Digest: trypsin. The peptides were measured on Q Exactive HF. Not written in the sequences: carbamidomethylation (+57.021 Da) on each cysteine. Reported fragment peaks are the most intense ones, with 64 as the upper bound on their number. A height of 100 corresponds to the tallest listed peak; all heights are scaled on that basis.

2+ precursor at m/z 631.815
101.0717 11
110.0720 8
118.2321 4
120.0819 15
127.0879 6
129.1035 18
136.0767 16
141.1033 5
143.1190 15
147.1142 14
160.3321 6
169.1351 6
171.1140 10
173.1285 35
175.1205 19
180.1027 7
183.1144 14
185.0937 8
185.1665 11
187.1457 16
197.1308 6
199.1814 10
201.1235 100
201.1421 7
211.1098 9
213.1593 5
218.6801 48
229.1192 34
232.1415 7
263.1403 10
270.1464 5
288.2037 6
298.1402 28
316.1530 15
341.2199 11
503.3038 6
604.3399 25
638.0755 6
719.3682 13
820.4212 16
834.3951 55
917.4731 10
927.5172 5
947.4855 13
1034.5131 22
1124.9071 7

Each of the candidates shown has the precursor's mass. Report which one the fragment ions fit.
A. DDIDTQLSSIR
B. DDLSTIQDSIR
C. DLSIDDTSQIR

C = DLSIDDTSQIR.

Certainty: near certain
Matched peaks: a2 at 201.1235 | y7 at 834.3951 | b2 at 229.1192 | b3-18 at 298.1402 | y5 at 604.3399 | y9 at 1034.5131 | y1 at 175.1205 | b3 at 316.1530 | y8 at 947.4855 | y6 at 719.3682 | Q immonium at 101.0717 | b2-18 at 211.1098 | y2 at 288.2037